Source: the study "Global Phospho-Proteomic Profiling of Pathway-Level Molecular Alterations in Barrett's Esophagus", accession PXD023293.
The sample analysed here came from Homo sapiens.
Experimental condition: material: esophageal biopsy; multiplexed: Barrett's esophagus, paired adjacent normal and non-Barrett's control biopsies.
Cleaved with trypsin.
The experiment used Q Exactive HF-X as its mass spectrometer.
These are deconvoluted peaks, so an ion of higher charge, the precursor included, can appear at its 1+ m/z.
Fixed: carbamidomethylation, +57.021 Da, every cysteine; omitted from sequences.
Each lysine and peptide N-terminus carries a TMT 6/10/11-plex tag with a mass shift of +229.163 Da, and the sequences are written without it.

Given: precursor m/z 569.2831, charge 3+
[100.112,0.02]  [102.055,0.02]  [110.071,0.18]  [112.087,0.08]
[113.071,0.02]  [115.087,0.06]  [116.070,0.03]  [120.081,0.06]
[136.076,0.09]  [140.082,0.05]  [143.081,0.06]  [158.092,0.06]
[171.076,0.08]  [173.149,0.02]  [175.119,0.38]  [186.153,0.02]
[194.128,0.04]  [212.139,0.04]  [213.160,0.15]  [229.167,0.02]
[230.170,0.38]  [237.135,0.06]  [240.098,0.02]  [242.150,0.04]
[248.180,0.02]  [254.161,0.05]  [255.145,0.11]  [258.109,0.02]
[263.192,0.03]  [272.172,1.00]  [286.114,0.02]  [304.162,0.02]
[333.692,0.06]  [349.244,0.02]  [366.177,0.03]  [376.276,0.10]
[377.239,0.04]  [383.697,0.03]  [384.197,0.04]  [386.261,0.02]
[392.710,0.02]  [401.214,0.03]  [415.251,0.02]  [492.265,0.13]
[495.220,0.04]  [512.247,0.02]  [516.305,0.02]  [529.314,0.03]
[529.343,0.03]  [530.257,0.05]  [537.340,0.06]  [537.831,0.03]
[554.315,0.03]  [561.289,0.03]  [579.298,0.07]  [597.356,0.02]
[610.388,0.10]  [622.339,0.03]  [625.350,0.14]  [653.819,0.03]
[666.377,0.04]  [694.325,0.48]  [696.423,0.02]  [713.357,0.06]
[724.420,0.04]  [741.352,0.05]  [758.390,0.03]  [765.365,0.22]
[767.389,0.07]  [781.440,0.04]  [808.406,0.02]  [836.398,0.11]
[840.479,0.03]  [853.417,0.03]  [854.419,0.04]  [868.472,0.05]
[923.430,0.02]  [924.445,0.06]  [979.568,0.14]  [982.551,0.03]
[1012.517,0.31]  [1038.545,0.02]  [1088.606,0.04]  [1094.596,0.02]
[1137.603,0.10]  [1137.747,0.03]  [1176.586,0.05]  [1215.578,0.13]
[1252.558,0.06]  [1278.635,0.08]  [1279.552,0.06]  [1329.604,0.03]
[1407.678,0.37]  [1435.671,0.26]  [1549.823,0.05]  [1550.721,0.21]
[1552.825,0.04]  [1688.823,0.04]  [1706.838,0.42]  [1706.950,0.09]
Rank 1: FDSDAASPREEPR
Assignment confidence: 0.99
Elemental formula: C69[13C]4H113N20[15N]O26 | Precursor error: +0.3 ppm | Protein match: HLA class I histocompatibility antigen, B alpha chain (HLA-B, P01889) | Position in protein: 60-72 | Precursor neutral mass: 1704.827 Da
Matched peaks: imm. E (102.055) | imm. R-NH3 (112.087) | imm. F (120.081) | y1-NH3 (158.092) | y1 (175.119) | whole tag (230.170) | y2-H2O (254.161) | y2-NH3 (255.145) | DAA internal (258.109) | y2 (272.172) | a1 (349.244) | b1 (377.239) | y6-NH3 2+ (383.697) | y3 (401.214) | b2 (492.265) | y4-H2O (512.247) | y4 (530.257) | b3-H2O (561.289) | b3 (579.298) | b4 (694.325) | b5 (765.365) | a6 (808.406) | b6 (836.398) | y7-NH3 (853.417) | b7 (923.430) | y9 (1012.517) | b9 (1176.586) | y12 (1329.604)